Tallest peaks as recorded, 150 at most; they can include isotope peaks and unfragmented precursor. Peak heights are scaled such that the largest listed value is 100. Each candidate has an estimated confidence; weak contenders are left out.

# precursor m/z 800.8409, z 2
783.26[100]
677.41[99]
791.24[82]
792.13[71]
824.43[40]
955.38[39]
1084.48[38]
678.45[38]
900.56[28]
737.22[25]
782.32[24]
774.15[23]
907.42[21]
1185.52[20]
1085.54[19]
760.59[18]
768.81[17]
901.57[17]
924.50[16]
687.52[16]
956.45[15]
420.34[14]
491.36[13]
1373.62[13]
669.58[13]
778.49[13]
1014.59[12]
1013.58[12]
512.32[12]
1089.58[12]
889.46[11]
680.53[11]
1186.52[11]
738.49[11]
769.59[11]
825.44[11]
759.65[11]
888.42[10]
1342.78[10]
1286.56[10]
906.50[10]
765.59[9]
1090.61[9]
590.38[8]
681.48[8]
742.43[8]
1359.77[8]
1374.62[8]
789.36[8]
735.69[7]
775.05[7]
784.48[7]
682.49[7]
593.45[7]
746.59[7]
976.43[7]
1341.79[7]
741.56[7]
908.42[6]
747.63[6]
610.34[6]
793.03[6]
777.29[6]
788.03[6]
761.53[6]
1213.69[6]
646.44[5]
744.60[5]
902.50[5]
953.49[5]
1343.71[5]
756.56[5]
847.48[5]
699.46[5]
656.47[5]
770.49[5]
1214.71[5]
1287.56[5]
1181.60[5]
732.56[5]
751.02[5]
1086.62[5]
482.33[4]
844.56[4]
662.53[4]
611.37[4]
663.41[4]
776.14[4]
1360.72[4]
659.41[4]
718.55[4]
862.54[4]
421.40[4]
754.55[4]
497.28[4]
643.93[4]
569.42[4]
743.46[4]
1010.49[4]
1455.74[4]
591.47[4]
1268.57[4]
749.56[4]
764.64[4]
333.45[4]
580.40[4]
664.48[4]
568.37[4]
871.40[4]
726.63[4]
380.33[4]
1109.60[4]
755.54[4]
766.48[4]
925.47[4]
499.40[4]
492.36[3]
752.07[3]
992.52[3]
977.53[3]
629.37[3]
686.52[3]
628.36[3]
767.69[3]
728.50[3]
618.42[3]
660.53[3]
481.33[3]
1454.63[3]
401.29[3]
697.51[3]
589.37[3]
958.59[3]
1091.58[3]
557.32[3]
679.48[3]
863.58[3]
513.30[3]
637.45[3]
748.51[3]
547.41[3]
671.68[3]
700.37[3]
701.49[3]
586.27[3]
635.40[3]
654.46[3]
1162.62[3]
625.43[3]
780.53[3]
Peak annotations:
420.34 y3
580.40 y4
677.41 y5
824.43 y6
955.38 y7
1084.48 y8
1185.52 y9
1286.56 y10
1373.62 y11
687.52 y11²⁺
646.44 b6
924.50 b8
1181.60 b10
1454.63 b12
659.41 y5-H2O
499.40 b5-H2O
628.36 b6-H2O
629.37 b6-NH3
906.50 b8-H2O
907.42 b8-NH3
421.40 y3 iso1
678.45 y5 iso1
825.44 y6 iso1
908.42 b8-NH3 iso1
925.47 b8 iso1
956.45 y7 iso1
1085.54 y8 iso1
1186.52 y9 iso1
1287.56 y10 iso1
1374.62 y11 iso1
Peptide call: LNSTTEMM(+15.99)PC(+57.02)SWK
Assignment confidence: highly likely
Molecular formula: C66H105N17O23S3; Mass error: -3.7 ppm; Bonds covered: 10 of 12; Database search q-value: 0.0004; Neutral mass: 1599.667 Da

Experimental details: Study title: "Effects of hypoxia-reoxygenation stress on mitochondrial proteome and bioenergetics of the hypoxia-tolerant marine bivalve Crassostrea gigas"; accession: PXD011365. Sample origin: Magallana gigas. Experimental condition: material: gill mitochondria; extract: phosphoprotein-enriched mitochondrial proteins. Enzymatic digestion was performed using trypsin. Fragment tolerance: 0.5 m/z.